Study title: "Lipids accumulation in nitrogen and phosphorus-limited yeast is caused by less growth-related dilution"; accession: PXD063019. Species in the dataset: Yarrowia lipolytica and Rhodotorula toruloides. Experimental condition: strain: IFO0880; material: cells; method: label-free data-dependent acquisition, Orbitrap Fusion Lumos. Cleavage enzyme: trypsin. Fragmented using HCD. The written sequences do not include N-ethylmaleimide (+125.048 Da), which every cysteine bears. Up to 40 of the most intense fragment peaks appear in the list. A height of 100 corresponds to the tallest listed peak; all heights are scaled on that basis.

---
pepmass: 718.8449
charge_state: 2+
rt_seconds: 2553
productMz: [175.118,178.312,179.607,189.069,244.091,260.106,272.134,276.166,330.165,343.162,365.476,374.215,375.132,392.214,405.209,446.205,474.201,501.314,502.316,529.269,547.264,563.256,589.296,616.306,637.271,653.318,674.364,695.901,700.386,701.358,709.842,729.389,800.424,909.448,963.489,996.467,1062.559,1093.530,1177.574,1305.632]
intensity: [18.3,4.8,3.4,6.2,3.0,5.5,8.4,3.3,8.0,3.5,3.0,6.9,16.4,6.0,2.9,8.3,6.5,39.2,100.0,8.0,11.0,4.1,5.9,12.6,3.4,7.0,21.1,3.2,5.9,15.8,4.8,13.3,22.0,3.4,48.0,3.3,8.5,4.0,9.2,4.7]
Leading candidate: MGADVYALSHSASK
Confidence: 99%
Molecular formula: C61H97N17O21S; Theoretical neutral mass: 1435.6766 Da; Matched intensity: 43%; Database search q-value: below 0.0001; Specificity: one end was not made by the enzyme
Explained peaks: 392.21 y4, 529.27 y5, 616.31 y6, 729.39 y7, 800.42 y8, 963.49 y9, 1062.56 y10, 1177.57 y11, 589.30 y11++, 1305.63 y13, 653.32 y13++, 189.07 b2, 260.11 b3, 375.13 b4, 474.20 b5, 637.27 b6, 446.21 a5, 709.84 prec-H2O++, 244.09 int(GAD), 343.16 int(GADV)